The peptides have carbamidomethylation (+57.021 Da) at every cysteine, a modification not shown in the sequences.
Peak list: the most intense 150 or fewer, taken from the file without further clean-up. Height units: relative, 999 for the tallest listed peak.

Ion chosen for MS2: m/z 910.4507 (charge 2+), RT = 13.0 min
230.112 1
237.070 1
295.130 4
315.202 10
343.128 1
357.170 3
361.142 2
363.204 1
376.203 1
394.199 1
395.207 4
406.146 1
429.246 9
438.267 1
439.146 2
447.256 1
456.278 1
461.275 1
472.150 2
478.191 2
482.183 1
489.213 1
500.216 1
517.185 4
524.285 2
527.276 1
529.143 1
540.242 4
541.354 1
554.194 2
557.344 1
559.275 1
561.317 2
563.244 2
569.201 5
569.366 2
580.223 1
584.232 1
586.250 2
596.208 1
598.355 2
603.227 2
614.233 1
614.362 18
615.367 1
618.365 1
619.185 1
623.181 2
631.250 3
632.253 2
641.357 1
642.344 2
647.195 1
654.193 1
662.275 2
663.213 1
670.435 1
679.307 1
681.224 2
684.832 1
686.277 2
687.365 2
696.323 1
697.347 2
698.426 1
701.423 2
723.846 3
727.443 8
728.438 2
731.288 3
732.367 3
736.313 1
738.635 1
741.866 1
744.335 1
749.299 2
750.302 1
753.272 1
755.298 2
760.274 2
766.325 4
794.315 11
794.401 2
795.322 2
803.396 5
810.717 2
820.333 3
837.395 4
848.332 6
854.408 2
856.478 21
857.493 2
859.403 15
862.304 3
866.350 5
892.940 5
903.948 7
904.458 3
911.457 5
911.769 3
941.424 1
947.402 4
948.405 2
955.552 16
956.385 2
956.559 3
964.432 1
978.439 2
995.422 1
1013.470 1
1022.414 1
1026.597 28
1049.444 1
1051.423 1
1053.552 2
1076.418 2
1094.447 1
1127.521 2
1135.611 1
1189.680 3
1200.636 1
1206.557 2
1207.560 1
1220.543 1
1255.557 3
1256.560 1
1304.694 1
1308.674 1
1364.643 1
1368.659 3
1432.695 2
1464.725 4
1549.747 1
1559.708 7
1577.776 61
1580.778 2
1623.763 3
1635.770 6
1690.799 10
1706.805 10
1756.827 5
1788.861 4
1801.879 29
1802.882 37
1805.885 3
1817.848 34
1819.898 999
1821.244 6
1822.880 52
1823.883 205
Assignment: LENCNYAVELGKNPAK - high, 90%
Mods: only the fixed ones; Matched intensity: 66%; Cleavages seen: 13 of 15; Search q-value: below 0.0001; Source protein: Plastin-3 (Pls3, Q99K51); Location: 460-475; Measured neutral mass: 1818.887 Da; Order not shown by the fragments: C4-N5, P14-A15
Peaks accounted for: [(315.202, "y3"), (357.170, "b3"), (429.246, "y4"), (557.344, "y5"), (614.233, "b5-NH3"), (614.362, "y6"), (615.367, "y6 isotope"), (631.250, "b5"), (632.253, "b5 isotope"), (696.323, "b12 2+"), (723.846, "y13-NH3 2+"), (727.443, "y7"), (732.367, "y13 2+"), (794.315, "b6"), (795.322, "b6 isotope"), (837.395, "b15 2+"), (848.332, "b7-NH3"), (856.478, "y8"), (947.402, "b8-NH3"), (948.405, "b8-NH3 isotope"), (955.552, "y9"), (956.559, "y9 isotope"), (964.432, "b8"), (1026.597, "y10"), (1076.418, "b9-NH3"), (1206.557, "b10"), (1207.560, "b10 isotope"), (1577.776, "y14"), (1706.805, "y15"), (1819.898, "precursor")]

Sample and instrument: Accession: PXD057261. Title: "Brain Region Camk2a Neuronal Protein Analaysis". The sample originates from Mus musculus. Recorded for this sample: extract: BONCAT-labelled protein enrichment (DBCO beads). Enzymatic digestion was performed using trypsin. Measurements were performed with timsTOF Pro as the instrument.